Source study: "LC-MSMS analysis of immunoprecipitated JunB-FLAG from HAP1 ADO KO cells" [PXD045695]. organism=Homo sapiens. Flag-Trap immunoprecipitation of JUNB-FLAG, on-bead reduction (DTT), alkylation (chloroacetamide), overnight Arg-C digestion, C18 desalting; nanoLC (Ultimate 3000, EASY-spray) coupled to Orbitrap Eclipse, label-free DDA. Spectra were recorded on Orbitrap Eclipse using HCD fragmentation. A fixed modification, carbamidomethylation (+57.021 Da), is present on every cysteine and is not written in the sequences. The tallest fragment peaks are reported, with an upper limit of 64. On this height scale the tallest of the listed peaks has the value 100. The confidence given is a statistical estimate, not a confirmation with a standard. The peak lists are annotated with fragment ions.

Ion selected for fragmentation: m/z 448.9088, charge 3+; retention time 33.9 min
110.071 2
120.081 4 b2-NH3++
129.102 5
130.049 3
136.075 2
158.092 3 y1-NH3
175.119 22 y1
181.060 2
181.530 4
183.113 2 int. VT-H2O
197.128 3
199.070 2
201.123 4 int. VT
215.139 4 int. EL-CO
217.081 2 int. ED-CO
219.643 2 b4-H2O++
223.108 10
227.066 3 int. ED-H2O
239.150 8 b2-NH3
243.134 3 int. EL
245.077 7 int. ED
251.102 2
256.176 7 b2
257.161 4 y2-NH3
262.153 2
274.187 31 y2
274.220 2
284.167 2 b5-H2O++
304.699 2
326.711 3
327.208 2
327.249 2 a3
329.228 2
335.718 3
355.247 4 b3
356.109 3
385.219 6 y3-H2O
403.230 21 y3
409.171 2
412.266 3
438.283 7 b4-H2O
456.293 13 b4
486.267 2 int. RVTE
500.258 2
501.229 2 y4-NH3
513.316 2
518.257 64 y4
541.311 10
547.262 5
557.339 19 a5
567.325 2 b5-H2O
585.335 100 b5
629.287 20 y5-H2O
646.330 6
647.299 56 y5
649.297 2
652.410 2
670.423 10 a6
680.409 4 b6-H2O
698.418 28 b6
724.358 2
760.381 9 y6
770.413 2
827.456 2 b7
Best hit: VRVTELEDEVR [99%]
Modifications: none; Calculated mass: 1343.7045 Da; Error: +0.1 ppm; Explained intensity: 84%; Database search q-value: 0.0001; From protein: WD repeat-containing protein 18 (WDR18, Q9BV38); Protein positions: 400-410; Protein's organism: Homo sapiens